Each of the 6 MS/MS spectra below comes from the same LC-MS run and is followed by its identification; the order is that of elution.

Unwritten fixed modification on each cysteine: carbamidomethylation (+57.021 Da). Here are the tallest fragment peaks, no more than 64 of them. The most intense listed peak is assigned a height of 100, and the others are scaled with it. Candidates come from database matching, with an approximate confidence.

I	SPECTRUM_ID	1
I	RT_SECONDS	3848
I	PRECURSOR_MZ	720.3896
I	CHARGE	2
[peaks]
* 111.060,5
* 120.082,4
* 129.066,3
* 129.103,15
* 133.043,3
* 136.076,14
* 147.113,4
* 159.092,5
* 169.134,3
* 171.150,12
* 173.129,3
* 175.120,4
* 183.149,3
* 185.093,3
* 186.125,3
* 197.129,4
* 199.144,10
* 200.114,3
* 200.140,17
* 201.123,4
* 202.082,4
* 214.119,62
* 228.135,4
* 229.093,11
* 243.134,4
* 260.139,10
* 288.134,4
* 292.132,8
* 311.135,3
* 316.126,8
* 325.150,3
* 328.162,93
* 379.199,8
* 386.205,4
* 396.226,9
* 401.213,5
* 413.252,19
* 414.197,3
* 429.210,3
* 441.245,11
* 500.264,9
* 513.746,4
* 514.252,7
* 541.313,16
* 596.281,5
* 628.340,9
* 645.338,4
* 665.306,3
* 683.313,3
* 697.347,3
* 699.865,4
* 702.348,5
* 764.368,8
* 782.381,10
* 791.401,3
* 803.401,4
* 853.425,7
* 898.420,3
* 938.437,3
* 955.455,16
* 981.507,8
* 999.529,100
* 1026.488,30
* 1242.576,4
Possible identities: {"VNNIPVFDHSVAK": 0.98}
Modifications: none
Monoisotopic mass: 1438.7569 Da
Peak identities: 147.113 y1, 541.313 y5, 803.401 y7, 999.529 y9, 500.264 y9 2+, 214.119 b2, 328.162 b3, 441.245 b4, 129.103 y1-H2O, 200.140 y2-H2O, 201.123 y2-NH3, 981.507 y9-H2O, 311.135 b3-NH3, 186.125 a2, 413.252 a4, 169.134 int. PV-CO, 197.129 int. PV, 228.135 int. NI, 229.093 int. NN, 596.281 int. PVFDH, 683.313 int. PVFDHS, 120.082 imm F

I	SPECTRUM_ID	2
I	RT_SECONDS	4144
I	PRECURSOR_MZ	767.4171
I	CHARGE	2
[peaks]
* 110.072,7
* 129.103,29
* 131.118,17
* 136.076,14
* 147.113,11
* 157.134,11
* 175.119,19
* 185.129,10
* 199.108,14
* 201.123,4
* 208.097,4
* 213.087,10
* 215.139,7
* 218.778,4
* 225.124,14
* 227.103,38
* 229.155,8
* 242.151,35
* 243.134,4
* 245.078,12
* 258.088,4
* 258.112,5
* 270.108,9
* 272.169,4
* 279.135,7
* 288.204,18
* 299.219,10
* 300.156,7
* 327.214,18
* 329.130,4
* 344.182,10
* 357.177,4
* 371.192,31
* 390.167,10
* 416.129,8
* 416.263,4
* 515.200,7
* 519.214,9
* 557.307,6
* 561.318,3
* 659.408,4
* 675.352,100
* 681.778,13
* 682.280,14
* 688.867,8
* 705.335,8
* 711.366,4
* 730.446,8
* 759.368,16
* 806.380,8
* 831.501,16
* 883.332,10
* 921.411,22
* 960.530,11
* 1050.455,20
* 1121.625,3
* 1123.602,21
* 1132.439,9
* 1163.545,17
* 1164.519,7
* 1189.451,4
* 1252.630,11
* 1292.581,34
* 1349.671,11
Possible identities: {"LAPEYETAAEALKK": 0.99}
Modifications: none
Monoisotopic mass: 1532.8086 Da
Peak identities: 147.113 y1, 659.408 y6, 730.446 y7, 831.501 y8, 960.530 y9, 1123.602 y10, 1252.630 y11, 675.352 y12 2+, 185.129 b2, 129.103 y1-H2O, 157.134 a2, 390.167 int. PEY, 136.076 imm Y

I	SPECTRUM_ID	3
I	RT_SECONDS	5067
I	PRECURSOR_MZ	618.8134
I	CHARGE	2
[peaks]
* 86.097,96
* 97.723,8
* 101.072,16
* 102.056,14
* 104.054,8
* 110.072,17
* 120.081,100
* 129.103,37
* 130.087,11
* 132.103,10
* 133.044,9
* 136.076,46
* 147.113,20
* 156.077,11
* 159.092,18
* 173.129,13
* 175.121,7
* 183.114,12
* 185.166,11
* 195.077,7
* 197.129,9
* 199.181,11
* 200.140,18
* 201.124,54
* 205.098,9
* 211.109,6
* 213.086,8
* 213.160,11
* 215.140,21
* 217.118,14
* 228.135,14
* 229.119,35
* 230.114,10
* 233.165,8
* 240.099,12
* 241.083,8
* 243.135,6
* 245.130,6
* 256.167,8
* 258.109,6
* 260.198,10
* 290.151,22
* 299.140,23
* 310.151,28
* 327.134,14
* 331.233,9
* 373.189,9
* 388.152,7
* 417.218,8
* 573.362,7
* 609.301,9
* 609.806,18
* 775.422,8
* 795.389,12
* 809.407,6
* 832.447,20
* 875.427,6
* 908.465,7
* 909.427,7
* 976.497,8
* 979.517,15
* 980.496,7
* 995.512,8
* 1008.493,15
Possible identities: {"QEFGSDLEALK": 0.99}
Modifications: none
Monoisotopic mass: 1235.6034 Da
Peak identities: 147.113 y1, 260.198 y2, 331.233 y3, 573.362 y5, 775.422 y7, 832.447 y8, 979.517 y9, 258.109 b2, 129.103 y1-H2O, 130.087 y1-NH3, 240.099 b2-H2O, 241.083 b2-NH3, 388.152 b3-NH3, 101.072 a1, 230.114 a2, 609.806 parent-H2O 2+, 86.097 imm L/I, 102.056 imm E, 120.081 imm F

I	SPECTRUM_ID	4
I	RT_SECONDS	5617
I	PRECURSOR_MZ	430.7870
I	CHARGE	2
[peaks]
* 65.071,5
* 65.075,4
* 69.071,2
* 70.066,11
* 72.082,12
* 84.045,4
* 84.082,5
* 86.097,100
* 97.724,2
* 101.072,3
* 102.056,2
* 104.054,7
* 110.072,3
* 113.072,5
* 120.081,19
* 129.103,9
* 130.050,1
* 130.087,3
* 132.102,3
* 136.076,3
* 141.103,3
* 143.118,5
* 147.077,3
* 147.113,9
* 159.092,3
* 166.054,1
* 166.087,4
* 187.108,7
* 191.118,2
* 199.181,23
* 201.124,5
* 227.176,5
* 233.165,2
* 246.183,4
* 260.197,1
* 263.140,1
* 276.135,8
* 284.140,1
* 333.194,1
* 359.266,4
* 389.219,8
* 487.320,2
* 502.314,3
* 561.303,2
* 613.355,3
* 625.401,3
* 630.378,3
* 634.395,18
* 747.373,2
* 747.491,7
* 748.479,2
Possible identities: {"ILFQLVK": 0.95}
Modifications: none
Monoisotopic mass: 859.5531 Da
Peak identities: 147.113 y1, 246.183 y2, 359.266 y3, 487.320 y4, 634.395 y5, 227.176 b2, 129.103 y1-H2O, 130.087 y1-NH3, 199.181 a2, 276.135 int. FQ, 389.219 int. LFQ, 72.082 imm V, 84.045 imm Q-NH3, 84.082 imm K-NH3, 86.097 imm L/I, 101.072 imm Q, 120.081 imm F

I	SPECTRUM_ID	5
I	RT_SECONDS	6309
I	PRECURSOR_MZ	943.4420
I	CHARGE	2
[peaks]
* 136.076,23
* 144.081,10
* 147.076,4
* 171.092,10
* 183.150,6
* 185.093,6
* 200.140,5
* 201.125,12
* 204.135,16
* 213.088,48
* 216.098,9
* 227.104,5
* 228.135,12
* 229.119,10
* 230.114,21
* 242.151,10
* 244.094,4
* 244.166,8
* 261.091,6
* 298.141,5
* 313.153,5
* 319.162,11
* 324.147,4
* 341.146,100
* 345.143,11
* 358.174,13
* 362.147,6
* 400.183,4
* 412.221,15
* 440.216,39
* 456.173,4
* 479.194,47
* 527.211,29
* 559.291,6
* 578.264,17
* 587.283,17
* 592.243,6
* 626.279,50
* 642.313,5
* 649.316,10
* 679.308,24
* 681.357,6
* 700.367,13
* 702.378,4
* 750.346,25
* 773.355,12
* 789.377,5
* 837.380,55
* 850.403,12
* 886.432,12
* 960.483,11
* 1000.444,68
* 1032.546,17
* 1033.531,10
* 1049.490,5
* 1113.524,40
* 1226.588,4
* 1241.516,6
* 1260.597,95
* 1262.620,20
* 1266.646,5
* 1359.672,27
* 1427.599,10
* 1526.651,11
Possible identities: {"ADPDQVFLYSATVCDGK": 0.99}
Modifications: only the fixed ones
Monoisotopic mass: 1884.8564 Da
Peak identities: 204.135 y2, 319.162 y3, 479.194 y4, 578.264 y5, 679.308 y6, 750.346 y7, 837.380 y8, 1000.444 y9, 1113.524 y10, 1260.597 y11, 1359.672 y12, 850.403 y15 2+, 527.211 b5, 626.279 b6, 773.355 b7, 886.432 b8, 1049.490 b9, 185.093 int. DP-CO, 200.140 int. QV-CO, 201.125 int. TV, 213.088 int. DP, 216.098 int. DQ-CO, 228.135 int. QV, 244.094 int. DQ, 341.146 int. PDQ, 440.216 int. PDQV, 456.173 int. DPDQ, 587.283 int. PDQVF, 700.367 int. PDQVFL, 136.076 imm Y

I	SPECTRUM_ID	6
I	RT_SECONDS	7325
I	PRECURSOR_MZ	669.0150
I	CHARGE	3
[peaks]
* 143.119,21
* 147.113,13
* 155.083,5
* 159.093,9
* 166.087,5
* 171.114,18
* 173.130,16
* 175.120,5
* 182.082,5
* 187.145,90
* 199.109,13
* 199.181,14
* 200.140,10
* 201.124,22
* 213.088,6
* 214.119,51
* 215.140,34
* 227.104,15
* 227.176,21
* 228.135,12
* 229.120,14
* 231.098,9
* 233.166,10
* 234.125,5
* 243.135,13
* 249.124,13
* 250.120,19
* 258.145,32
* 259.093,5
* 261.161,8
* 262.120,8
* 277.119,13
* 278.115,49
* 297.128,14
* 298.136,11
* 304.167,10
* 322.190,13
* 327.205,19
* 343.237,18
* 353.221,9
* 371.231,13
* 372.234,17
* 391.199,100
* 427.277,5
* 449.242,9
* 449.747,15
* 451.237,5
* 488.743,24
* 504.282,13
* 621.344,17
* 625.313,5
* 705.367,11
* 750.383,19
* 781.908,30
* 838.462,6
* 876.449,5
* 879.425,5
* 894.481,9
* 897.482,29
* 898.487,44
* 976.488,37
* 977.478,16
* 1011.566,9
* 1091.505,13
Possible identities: {"GLVTETSLLDPEEGIEFR": 0.99}
Modifications: none
Monoisotopic mass: 2004.0052 Da
Peak identities: 175.120 y1, 322.190 y2, 451.237 y3, 621.344 y5, 750.383 y6, 879.425 y7, 976.488 y8, 488.743 y8 2+, 1091.505 y9, 171.114 b2, 371.231 b4, 353.221 b4-H2O, 143.119 a2, 343.237 a4

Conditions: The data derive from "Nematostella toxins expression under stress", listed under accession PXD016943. Biological source: Nematostella vectensis. The study asks how abiotic stress affects venom (toxin) production in the sea anemone Nematostella vectensis from populations along a latitudinal cline. For proteomics, female polyps from a Massachusetts and a North Carolina population were exposed to a combined stress (heat, salinity, UV) or kept at control conditions, and their proteomes were compared by label-free quantification, with control and stress samples run in pairs and technical triplicates. Recorded for this sample: material: whole polyps (3 females pooled); strain: North Carolina population; treatment: control (20 °C, normal conditions). Digestion enzyme: trypsin. These are HCD spectra acquired on Q Exactive.